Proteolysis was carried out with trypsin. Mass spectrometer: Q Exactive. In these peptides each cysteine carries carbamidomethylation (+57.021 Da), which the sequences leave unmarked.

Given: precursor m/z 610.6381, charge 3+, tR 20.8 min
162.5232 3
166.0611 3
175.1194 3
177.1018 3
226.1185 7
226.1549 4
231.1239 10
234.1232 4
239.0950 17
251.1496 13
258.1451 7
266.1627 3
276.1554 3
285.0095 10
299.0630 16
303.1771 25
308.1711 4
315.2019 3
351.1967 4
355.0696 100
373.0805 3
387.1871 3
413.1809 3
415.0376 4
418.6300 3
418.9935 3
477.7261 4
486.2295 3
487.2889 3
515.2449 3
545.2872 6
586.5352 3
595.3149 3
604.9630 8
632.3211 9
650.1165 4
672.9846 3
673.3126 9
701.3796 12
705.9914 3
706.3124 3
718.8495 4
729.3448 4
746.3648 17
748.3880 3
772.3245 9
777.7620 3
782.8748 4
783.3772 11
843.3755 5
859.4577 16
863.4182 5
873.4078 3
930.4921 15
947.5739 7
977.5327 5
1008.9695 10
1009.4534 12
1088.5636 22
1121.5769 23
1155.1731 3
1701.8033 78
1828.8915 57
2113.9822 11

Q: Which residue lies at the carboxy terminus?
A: That is lysine (K).

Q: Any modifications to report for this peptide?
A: None.

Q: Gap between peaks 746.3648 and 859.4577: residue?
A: It works out to 113.0929, which fits leucine or isoleucine (L/I) (residue mass 113.0841).

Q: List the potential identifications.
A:
#1 KHEDFDKAINVQEEK	0.99

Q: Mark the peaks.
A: 258.1451 y2-H2O | 266.1627 b2 | 276.1554 y2 | 387.1871 y3-H2O | 477.7261 b8-NH3^2 | 486.2295 b8^2 | 515.2449 y4-H2O | 604.9630 prec-NH3^3 | 632.3211 y5 | 729.3448 y6-NH3 | 746.3648 y6 | 772.3245 b6 | 782.8748 y13^2 | 859.4577 y7 | 930.4921 y8 | 1701.8033 y14